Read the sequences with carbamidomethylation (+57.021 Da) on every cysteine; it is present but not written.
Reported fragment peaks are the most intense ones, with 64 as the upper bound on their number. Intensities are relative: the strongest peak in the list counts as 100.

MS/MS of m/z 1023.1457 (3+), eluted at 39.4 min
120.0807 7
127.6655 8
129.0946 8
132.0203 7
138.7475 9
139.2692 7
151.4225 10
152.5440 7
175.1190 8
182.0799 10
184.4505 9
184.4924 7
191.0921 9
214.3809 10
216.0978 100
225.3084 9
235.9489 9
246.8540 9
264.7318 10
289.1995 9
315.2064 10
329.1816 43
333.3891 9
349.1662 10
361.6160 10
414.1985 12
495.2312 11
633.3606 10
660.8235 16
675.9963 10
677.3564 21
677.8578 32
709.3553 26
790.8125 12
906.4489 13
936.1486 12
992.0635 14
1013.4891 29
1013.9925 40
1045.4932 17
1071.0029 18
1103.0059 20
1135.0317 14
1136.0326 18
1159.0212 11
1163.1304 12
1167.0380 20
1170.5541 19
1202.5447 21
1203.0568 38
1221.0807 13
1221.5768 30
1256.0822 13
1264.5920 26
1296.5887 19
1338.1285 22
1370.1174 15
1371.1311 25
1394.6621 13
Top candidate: SQIFSTAQDNQESVDVVVCQGERPM[Oxidation]AR
P(correct): 0.90
Alternative assignments: -
Mods: oxidation on M25; Chemical formula: C125H203N39O47S2; Precursor error: +0.6 ppm; Intensity explained: 56%; Backbone bonds with an ion: 10 of 26; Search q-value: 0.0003; Residues whose order the peaks leave open: S1-Q2, S5-T6, N10-D15, V16-P24, M25-A26
Annotation: y1 175.1190; y12^2 709.3553; y18^2 1045.4932; y19^2 1103.0059; y20^2 1167.0380; y21^2 1202.5447; y23^2 1296.5887; y24^2 1370.1174; b2 216.0978; b3 329.1816; b24^2 1338.1285; y12-CH4SO^2 677.3564; y18-CH4SO^2 1013.4891; y19-CH4SO^2 1071.0029; y20-CH4SO^2 1135.0317; y21-CH4SO^2 1170.5541; y23-CH4SO^2 1264.5920; immonium F 120.0807; y12-CH4SO^2 isotope 677.8578; y18-CH4SO^2 isotope 1013.9925; y21^2 isotope 1203.0568

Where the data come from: The digestion used trypsin. Mass spectrometer used: Q Exactive.